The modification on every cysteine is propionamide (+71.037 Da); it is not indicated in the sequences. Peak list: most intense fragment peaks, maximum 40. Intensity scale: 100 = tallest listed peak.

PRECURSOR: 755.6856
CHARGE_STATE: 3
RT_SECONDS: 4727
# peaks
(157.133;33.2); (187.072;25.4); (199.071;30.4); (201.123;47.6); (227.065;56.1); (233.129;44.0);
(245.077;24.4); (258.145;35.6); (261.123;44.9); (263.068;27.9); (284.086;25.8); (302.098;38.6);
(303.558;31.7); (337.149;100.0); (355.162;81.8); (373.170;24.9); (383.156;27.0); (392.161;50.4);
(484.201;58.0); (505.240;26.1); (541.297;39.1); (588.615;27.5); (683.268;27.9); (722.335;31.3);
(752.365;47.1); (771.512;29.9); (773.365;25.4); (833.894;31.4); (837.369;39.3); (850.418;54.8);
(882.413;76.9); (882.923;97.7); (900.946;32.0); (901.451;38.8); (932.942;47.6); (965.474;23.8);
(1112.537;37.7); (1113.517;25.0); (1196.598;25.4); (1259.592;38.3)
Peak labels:
722.335 → y6
837.369 → y7 +D
965.474 → y8 +K
1112.537 → y9 +F
1259.592 → y10 +F
752.365 → y12++ +MI
833.894 → y13++ +Y
882.413 → y14++ +P
932.942 → y15++ +T
245.077 → b2 +ED
302.098 → b3 +G
258.145 → y2-H2O
773.365 → y7-CH4SO
850.418 → y14-CH4SO++
900.946 → y15-CH4SO++
227.065 → b2-H2O
284.086 → b3-H2O
383.156 → b4-H2O
484.201 → b5-H2O
373.170 → internal DGVT
392.161 → internal PYM
882.923 → y14++ M+1
901.451 → y15-CH4SO++ M+1
First choice: EDGVTPYMIFFKDGLEM(ox)EK (0.99)
Modifications: oxidation on M17 | Calculated mass: 2264.0381 Da | Bond coverage: 11 of 18 | Species: Bos taurus | Measured neutral mass: 2264.035 Da

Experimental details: Sample species: Bos taurus. Sample details: strain: German Holstein; material: kidney cortex and medulla; medium: total mixed ration, 15% crude protein. The digest was prepared with trypsin. The data come from Q Exactive HF.